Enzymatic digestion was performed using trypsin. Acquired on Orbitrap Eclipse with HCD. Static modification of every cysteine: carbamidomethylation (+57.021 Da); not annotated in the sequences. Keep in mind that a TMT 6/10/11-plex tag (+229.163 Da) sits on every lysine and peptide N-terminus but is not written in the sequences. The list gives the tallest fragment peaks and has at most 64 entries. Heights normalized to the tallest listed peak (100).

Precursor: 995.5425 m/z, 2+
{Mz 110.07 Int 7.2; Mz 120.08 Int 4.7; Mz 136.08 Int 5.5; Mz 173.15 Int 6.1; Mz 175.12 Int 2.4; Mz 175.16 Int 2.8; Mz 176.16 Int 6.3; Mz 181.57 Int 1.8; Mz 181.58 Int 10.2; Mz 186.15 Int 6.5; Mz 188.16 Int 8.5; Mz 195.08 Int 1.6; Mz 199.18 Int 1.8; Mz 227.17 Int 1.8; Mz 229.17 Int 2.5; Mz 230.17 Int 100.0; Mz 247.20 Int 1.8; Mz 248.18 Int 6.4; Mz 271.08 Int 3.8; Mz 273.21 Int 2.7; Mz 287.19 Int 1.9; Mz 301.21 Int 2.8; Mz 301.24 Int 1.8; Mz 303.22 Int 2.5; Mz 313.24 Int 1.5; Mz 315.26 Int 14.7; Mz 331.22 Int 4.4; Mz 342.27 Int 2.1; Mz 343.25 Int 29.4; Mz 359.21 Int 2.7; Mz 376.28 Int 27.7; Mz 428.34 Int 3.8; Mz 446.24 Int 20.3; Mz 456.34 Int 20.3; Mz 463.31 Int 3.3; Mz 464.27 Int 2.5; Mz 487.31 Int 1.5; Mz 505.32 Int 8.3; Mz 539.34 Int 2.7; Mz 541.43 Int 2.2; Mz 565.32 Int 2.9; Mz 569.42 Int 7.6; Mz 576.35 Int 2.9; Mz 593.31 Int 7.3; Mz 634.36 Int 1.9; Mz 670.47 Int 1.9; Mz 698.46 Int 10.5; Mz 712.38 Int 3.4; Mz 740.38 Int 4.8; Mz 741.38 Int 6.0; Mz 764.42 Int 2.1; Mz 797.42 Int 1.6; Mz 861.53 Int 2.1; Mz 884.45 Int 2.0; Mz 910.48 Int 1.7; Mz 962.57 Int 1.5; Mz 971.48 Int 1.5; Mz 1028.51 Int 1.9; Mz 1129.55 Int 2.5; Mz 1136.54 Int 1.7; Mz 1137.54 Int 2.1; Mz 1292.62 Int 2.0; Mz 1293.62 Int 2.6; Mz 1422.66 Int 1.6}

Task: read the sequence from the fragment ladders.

The neutral mass calculated from the precursor m/z 995.5425 and charge 2+ is 1989.070 Da.

Beginning at water plus a proton (19.018), read the y ions from the C-terminus:
y1 376.28: +357.26 = K(+229.16)
y2 505.32: +129.04 = E
y3 634.36: +129.04 = E
y4 797.42: +163.06 = Y
y5 884.45: +87.03 = S
y6 971.48: +87.03 = S
y7 1028.51: +57.03 = G
y8 1129.55: +101.04 = T
y9 1292.62: +163.07 = Y
Spacing between the final y ion and MH+: 697.46 = a gap that this step does not resolve

b series, N-terminal residue first, counted from a proton (1.007):
b1 343.25: +342.24 = L/I with the terminal +229.16
b2 456.34: +113.09 = L/I
b3 569.42: +113.08 = L/I
b4 698.46: +129.04 = E
b5 861.53: +163.07 = Y
b6 962.57: +101.04 = T

Matched to LLLEYTGSSYEEK, 1989.071 Da calc. The steps do not tell L from I, so the letters chosen there are not shown by the ladders.

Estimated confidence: high
Labelled peaks: 136.08 is immonium Y; 230.17 is intact tag; 315.26 is a1; 343.25 is b1; 376.28 is y1; 428.34 is a2; 456.34 is b2; 487.31 is y2-H2O; 505.32 is y2; 541.43 is a3; 569.42 is b3; 634.36 is y3; 670.47 is a4; 698.46 is b4; 797.42 is y4; 861.53 is b5; 884.45 is y5; 962.57 is b6; 971.48 is y6; 1028.51 is y7; 1129.55 is y8; 1292.62 is y9; 1293.62 is y9 iso1
Likely also present: TDFFIGGEEGMAEK (2+), giving 446.24 is b2; 576.35 is y3; 593.31 is b3; 740.38 is b4; 764.42 is y5; 910.48 is b6; 1136.54 is y9